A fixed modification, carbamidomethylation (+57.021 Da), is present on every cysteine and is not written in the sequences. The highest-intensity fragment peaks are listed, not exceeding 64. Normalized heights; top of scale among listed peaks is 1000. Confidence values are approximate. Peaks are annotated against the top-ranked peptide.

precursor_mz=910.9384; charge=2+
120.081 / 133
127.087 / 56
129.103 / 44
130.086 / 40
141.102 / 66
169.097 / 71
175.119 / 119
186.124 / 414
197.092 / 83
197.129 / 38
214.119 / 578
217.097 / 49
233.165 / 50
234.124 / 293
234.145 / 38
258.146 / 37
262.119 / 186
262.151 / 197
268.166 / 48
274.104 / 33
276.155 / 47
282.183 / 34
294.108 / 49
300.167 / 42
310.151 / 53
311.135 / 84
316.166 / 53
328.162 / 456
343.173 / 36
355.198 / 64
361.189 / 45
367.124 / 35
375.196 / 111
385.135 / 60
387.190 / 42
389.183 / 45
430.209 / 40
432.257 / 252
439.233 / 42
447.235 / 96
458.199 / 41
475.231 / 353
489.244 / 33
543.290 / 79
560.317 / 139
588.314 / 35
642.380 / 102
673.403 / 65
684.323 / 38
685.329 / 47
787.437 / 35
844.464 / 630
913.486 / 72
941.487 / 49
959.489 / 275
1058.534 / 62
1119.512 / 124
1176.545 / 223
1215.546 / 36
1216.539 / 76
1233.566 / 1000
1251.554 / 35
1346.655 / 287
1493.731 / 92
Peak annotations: immonium F 120.081, y1 175.119, a2 186.124, b2-NH3 197.092, b2 214.119, NF-CO internal 234.124, GIS internal 258.146, NF internal 262.119, y2 262.151, a3 300.167, b3-H2O 310.151, b3-NH3 311.135, b3 328.162, VNF internal 361.189, y4 432.257, a4 447.235, b4-NH3 458.199, b4 475.231, y5-NH3 543.290, y5 560.317, b5 588.314, y6 673.403, b7-NH3 685.329, y7 787.437, y8 844.464, y9-H2O 941.487, y9 959.489, y10 1119.512, y11 1176.545, y12-H2O 1215.546, y12-NH3 1216.539, y12 1233.566, y13 1346.655, y14 1493.731
Hits: {"NVNFIGGCN(+0.98)GNLQGISR": 0.99}
Chemical formula: C75H121N25O26S
Theoretical neutral mass: 1819.8635 Da
Error: -0.7 ppm
Bond coverage: 14 of 16
Measured neutral mass: 1819.862 Da

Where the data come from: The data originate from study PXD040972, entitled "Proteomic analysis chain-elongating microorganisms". Sample details: organism: Clostridium kluyveri-dominated enrichment culture; material: cell pellet; medium: mineral medium. Proteins were subjected to digestion with trypsin. Mass spectrometer: Q Exactive. Fragmentation method: HCD.